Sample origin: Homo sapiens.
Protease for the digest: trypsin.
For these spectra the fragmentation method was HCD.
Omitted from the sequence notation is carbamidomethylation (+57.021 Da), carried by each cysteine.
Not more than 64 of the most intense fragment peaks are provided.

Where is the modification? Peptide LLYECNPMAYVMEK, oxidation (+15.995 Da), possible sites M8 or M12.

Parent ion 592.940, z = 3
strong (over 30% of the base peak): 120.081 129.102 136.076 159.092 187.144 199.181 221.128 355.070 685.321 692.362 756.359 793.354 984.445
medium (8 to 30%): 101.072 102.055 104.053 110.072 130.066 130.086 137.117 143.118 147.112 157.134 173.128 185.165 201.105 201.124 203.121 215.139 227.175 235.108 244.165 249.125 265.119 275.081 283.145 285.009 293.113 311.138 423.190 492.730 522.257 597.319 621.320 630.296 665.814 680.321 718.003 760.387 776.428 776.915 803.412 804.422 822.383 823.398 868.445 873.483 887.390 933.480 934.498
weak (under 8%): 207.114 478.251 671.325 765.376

The site turns out to be M12: LLYECNPMAYVM[+15.9949]EK. For y4 at 522.257, y5 at 685.321 and y6 at 756.359, M12 gives a match and placement on M8 gives none.

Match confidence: near certain
Fragment assignments: Imm-E 102.055 | Imm-M 104.053 | y1-H2O 129.102 | y2-NH3++ 130.066 | y1-NH3 130.086 | Imm-Y 136.076 | y1 147.112 | a2 199.181 | b2 227.175 | y3 423.190 | y8++ 492.730 | y4 522.257 | y5-CH4SO 621.320 | y5 685.321 | y6-CH4SO 692.362 | y6 756.359 | b6 793.354 | y7-CH4SO 823.398 | y7 887.390 | y8 984.445